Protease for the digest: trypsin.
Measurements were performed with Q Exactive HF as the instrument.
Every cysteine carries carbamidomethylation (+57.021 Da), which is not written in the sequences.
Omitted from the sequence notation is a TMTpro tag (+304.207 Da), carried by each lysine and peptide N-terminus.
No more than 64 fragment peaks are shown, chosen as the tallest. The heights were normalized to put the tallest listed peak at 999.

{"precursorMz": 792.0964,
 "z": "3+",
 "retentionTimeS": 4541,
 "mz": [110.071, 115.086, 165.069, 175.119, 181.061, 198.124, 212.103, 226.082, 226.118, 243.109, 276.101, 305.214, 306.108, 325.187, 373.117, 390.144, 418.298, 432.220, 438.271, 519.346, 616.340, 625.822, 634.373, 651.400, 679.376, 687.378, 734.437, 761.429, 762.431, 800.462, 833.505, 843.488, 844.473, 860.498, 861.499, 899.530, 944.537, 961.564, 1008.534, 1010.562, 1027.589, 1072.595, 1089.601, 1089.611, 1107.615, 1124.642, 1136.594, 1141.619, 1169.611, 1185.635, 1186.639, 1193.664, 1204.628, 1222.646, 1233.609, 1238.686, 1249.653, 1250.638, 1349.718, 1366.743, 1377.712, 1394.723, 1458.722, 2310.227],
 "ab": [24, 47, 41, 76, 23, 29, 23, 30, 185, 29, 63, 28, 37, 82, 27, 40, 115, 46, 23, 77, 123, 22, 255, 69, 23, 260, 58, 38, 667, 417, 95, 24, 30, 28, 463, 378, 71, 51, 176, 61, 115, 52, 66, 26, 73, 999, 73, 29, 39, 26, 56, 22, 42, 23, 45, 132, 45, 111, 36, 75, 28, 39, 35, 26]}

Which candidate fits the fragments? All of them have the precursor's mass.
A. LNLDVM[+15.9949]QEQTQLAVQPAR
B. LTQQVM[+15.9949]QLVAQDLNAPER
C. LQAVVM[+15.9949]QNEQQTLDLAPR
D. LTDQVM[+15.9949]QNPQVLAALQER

Candidate D: LTDQVM[+15.9949]QNPQVLAALQER. Per candidate, the matched b and y ions number 2 for A, 3 for B, 2 for C and 18 for D.

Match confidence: 99%
Fragment assignments: y1 175.12; y3 432.22; y5 616.34; y6 687.38; y7 800.46; y8 899.53; y9 1027.59; y10 1124.64; y11 1238.69; y12 1366.74; b1 418.30; b2 519.35; b3 634.37; b4 762.43; b5 861.50; b6 1008.53; b7 1136.59; b8 1250.64; y9-NH3 1010.56; y10-NH3 1107.62; y12-NH3 1349.72; b5-H2O 843.49; b5-NH3 844.47; b6-CH4SO 944.54; b7-CH4SO 1072.60; b8-CH4SO 1186.64; b8-NH3 1233.61; b10-NH3 1458.72; a4 734.44; a5 833.51; a8 1222.65; PQ-CO internal 198.12; NP internal 212.10; PQ internal 226.12; QN internal 243.11; M[+15.9949]Q internal 276.10; PQV internal 325.19; M[+15.9949]QN internal 390.14; PQVL internal 438.27; cleaved tag 305.21